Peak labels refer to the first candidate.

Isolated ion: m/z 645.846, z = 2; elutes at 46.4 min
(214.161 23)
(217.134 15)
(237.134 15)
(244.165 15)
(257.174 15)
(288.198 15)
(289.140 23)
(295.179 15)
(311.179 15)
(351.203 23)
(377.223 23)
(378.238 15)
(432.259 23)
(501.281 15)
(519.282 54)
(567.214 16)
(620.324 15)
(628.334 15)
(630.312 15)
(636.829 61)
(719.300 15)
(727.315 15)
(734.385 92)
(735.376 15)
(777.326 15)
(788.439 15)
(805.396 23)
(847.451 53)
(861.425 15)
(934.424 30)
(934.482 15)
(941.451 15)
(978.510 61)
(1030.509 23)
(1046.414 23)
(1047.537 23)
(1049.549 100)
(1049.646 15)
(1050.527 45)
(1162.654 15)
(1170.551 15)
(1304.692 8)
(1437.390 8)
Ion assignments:
| m/z | ion |
|---|---|
| 432.259 | y4 |
| 734.385 | y7 |
| 978.510 | y9 |
| 1049.549 | y10 |
| 501.281 | y5-H2O |
| 295.179 | b3-H2O |
Possible sequences:
1. QLAMLNTSSAVR (99%)
Formula: C53H95N17O18S
Calculated mass: 1289.6762 Da
Share of listed intensity explained: 28%
Cleavages seen: 4 of 11
Protein: Eukaryotic translation initiation factor 3 subunit I (eif3i, A0A060YJK1)
Location: 93-104
Species: Oncorhynchus mykiss
Neutral mass: 1289.677 Da

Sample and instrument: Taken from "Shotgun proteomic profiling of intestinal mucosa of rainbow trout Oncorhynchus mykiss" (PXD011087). Sampled organism(s): Oncorhynchus mykiss. The protein sample was treated with trypsin for digestion. Mass spectrometer used: TripleTOF 5600.